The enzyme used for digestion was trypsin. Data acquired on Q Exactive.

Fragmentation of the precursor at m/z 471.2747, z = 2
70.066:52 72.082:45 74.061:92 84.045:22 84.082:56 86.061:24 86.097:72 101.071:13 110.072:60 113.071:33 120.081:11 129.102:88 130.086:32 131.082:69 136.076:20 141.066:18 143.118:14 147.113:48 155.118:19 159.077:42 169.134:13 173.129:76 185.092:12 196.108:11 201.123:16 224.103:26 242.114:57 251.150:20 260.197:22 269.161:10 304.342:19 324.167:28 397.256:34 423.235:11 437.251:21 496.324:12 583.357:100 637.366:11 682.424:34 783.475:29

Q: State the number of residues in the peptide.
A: 9 amino acid residues.

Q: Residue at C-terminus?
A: K, lysine.

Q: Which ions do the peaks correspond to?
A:
* 147.113 = y1 +K
* 260.197 = y2 +L
* 397.256 = y3 +H
* 496.324 = y4 +V
* 583.357 = y5 +S
* 682.424 = y6 +V
* 783.475 = y7 +T
* 159.077 = b2 +GT
* 129.102 = y1-H2O
* 130.086 = y1-NH3
* 141.066 = b2-H2O
* 242.114 = b3-H2O
* 131.082 = a2
* 173.129 = TV-CO internal
* 201.123 = TV internal
* 251.150 = HL internal
* 324.167 = SVH internal
* 423.235 = VSVH internal
* 437.251 = SVHL internal
* 72.082 = imm. V
* 74.061 = imm. T
* 84.082 = imm. K-NH3
* 86.097 = imm. L/I
* 110.072 = imm. H

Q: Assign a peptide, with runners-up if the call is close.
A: GTTVSVHLK
How sure: very high, 99%

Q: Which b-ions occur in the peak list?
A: b2.